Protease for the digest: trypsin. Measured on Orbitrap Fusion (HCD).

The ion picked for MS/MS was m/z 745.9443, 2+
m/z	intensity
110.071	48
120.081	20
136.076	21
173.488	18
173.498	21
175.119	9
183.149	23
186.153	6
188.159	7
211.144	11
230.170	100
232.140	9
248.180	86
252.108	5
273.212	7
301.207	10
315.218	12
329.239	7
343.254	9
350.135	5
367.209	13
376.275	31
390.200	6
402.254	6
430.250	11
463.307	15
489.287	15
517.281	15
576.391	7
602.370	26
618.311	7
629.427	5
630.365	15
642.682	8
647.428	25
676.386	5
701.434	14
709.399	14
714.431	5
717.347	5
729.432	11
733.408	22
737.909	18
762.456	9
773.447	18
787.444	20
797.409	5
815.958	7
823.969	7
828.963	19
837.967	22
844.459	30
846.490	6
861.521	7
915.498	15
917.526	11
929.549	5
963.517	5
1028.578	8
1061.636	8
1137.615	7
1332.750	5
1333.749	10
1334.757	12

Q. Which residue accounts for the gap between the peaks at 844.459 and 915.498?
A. The observed gap, 71.039, agrees with the residue mass of alanine (A), 71.037.

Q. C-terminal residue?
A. It is lysine (K).

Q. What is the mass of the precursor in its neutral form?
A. Evaluating 2 × (m/z − 1.00728) gives 1489.874 Da.

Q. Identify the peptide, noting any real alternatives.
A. (+229.16)-AESLVDALSK(+229.16), probability 0.99

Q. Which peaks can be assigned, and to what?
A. y1 (376.275), y2 (463.307), y3 (576.391), y4 (647.428), y5 (762.456), y6 (861.521), y8 (1061.636), b1 (301.207), b2 (430.250), b3 (517.281), b4 (630.365), b5 (729.432), b6 (844.459), b7 (915.498), b8 (1028.578), a1 (273.212), a2 (402.254), a3 (489.287), a4 (602.370), a5 (701.434), whole tag (230.170)

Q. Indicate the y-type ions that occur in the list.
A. y1, y2, y3, y4, y5, y6 and y8.

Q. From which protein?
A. Alpha-aminoadipic semialdehyde synthase, mitochondrial (AASS, A0A8D0YUY5), residues 878 to 887; it is shared, with other genes numbering 5.